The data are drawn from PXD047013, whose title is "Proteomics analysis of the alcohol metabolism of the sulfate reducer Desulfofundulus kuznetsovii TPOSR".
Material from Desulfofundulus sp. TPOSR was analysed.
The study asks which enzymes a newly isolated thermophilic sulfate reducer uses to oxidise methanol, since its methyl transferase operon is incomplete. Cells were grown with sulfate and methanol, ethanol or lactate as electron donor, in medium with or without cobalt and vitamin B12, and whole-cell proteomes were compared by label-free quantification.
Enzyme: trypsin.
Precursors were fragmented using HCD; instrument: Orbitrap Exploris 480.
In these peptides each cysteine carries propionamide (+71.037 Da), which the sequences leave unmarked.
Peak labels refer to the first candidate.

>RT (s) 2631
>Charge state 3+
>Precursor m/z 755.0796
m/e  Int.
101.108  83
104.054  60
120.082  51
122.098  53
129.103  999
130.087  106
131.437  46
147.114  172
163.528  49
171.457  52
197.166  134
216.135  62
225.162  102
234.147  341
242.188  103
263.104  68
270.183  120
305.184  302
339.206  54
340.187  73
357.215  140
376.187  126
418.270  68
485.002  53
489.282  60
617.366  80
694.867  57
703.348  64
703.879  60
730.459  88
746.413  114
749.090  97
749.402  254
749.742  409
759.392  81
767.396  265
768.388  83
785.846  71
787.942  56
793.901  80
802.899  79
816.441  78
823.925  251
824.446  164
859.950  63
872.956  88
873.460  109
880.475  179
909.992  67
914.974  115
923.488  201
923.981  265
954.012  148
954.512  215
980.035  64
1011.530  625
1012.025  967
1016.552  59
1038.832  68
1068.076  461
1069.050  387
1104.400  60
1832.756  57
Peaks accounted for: 147.114: y1 +K, 234.147: y2 +S, 305.184: y3 +A, 418.270: y4 +I, 703.348: y12^2+, 767.396: y13^2+ +Q, 823.925: y14^2+ +I, 880.475: y15^2+ +L, 954.012: y16^2+ +F, 1011.530: y17^2+ +D, 1068.076: y18^2+ +L, 242.188: b2 +KL, 357.215: b3 +D, 617.366: b5 +FL, 730.459: b6 +I, 694.867: b11^2+, 759.392: b12^2+ +E, 872.956: b14^2+ +IN, 923.488: b15^2+ +T, 980.035: b16^2+ +I, 129.103: y1-18, 130.087: y1-17, 216.135: y2-18, 225.162: b2-17, 339.206: b3-18, 340.187: b3-17, 914.974: b15-17^2+, 101.108: a1, 749.090: p-18^3+, 749.402: p-17^3+, 263.104: int DF, 376.187: int LDF, 104.054: imm M, 120.082: imm F, 749.742: p-17^3+ isotope, 873.460: b14^2+ isotope, 954.512: y16^2+ isotope, 1012.025: y17^2+ isotope
Top candidate: KLDFLIQEMNREINTIASK - near certain
Mass error: +5.6 ppm
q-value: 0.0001
From protein: TIGR00255 family protein (SAMN02745219_00478, A0A1M6BQM2)
Position in protein: 246-264
Stretches of unproven order: E8-R11, I13-N14